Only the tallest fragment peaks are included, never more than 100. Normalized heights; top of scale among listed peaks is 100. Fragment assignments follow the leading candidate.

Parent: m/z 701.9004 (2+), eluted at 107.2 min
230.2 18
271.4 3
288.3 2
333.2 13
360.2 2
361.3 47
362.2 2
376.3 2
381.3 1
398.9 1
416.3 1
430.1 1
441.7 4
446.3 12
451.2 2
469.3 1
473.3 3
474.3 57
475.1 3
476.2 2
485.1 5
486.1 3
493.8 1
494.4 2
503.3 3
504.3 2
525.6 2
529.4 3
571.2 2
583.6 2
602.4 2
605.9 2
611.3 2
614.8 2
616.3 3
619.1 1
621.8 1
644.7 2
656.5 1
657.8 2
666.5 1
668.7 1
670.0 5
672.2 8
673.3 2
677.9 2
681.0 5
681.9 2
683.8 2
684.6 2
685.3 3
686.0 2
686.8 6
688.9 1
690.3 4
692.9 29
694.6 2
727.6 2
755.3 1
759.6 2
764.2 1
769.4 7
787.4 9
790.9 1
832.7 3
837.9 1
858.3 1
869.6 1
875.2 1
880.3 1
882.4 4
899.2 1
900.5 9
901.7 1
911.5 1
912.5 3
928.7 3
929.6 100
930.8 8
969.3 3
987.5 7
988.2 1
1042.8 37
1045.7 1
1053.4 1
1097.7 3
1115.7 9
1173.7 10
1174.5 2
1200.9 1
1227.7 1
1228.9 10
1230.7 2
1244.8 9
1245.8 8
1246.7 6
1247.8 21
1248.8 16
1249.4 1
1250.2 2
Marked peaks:
- 333.2: a(1)
- 361.3: b(1)
- 362.2: b(1) isotope
- 446.3: a(2)
- 474.3: b(2)
- 503.3: y(4)
- 616.3: y(5)
- 692.9: prec-H2O++
- 769.4: b(5)-H2O
- 787.4: b(5)
- 900.5: b(6)
- 901.7: b(6) isotope
- 912.5: y(8)-NH3
- 929.6: y(8)
- 987.5: b(7)
- 1042.8: y(9)
- 1097.7: b(8)-H2O
- 1115.7: b(8)
- 1228.9: b(9)
First choice: (+229.16)-MLPESLSQLR
Reliability: 99%
Other possibilities: none
Elemental formula: C58[13C]4H108N15[15N]O18S
Theoretical neutral mass: 1401.7853 Da
Intensity explained: 59%
Bonds covered: 7 of 9
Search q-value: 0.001
Source protein: Lupus brain antigen (PAPYR_5021, A0ABQ8UKL9)
Position in protein: 734-743
Protein's organism: Paratrimastix pyriformis

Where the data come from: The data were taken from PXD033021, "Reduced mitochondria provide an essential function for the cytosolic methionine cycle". The analysed material came from Paratrimastix pyriformis. Protease used: trypsin. Spectra from Orbitrap Fusion, fragmentation method CID. Low-resolution MS/MS; allow 0.5 m/z on fragment masses.